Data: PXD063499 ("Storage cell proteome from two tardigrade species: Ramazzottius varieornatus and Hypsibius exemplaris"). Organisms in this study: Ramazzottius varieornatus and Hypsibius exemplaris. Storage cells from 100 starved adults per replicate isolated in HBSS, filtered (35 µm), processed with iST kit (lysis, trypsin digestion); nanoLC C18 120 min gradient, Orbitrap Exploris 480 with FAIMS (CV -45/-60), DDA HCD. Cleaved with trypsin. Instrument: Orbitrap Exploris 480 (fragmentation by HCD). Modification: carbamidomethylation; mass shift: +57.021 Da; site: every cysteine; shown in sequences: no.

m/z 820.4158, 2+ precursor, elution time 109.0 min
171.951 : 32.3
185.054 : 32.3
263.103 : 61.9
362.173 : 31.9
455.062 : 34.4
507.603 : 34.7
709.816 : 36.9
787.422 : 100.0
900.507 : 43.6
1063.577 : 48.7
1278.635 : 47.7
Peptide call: FDVSQYLPDEISVK
Probability: 90%
Other possibilities: nothing close
Calculated monoisotopic mass: 1638.8141 Da | Mass error: +1.8 ppm | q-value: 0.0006 | Organism: Hypsibius exemplaris | Order not fixed by the main ion series: F1-D2, S4-Q5, P8-K14
Fragment assignments:
- b(2), 263.103
- b(3), 362.173
- y(7), 787.422
- y(8), 900.507
- y(9), 1063.577